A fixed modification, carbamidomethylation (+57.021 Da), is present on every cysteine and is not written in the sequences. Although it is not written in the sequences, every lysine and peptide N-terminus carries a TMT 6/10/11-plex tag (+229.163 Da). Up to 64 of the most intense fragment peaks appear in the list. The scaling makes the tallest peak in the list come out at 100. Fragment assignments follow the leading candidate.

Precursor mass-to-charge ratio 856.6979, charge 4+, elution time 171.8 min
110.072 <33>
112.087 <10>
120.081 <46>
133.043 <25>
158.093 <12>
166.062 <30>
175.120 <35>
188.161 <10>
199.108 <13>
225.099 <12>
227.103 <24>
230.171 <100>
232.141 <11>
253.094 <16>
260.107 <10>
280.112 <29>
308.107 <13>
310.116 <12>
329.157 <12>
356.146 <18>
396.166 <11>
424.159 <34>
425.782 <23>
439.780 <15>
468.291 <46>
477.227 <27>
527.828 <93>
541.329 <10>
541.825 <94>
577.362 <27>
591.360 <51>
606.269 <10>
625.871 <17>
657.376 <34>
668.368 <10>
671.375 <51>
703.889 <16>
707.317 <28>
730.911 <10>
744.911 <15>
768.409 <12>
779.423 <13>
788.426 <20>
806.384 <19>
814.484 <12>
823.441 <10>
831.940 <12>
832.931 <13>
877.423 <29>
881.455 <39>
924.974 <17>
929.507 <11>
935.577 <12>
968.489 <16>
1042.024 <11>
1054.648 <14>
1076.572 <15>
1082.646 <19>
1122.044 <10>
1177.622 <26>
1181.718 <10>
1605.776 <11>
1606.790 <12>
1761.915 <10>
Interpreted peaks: 175.12 (y1), 232.14 (y2), 477.23 (y4), 606.27 (y5), 707.32 (y6), 806.38 (y7), 877.42 (y8), 668.37 (y10 2+), 703.89 (y11 2+), 768.41 (y12 2+), 832.93 (y13 2+), 1761.92 (y14), 881.46 (y14 2+), 924.97 (y15 2+), 968.49 (y16 2+), 1042.02 (y17 2+), 1122.04 (y18 2+), 439.78 (b4 2+), 935.58 (b5), 468.29 (b5 2+), 1082.65 (b6), 541.83 (b6 2+), 1181.72 (b7), 591.36 (b7 2+), 671.38 (b8 2+), 744.91 (b9 2+), 788.43 (b10 2+), 831.94 (b11 2+), 158.09 (y1-NH3), 329.16 (y3-NH3), 779.42 (b10-H2O 2+), 1054.65 (a6), 199.11 (internal PE-CO), 227.10 (internal PE), 260.11 (internal VC), 280.11 (internal CF-CO), 308.11 (internal CF), 356.15 (internal PEE), 112.09 (immonium R-NH3), 120.08 (immonium F), 133.04 (immonium C(cam)), 230.17 (intact tag)
What it could be: {"SKGFGFVCFSSPEEATKAVTEMNGR": "99%"}
Formula: C142[13C]12H242N35[15N]3O45S2 | Theoretical neutral mass: 3422.7571 Da | Matched intensity: 68% | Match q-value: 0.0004 | Measured neutral mass: 3422.762 Da | Residues the ladder does not order: S1-F4, T16-K17, M22-N23

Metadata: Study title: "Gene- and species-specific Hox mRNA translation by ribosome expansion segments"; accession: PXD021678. Species of origin: Mus musculus. The sample: strain: C3H/10T1/2; material: cell lysate; extract: 4xS1m aptamer RNA pulldown, RNase A eluate. Digestion: trypsin. Recorded with HCD fragmentation (instrument: LTQ Orbitrap Elite).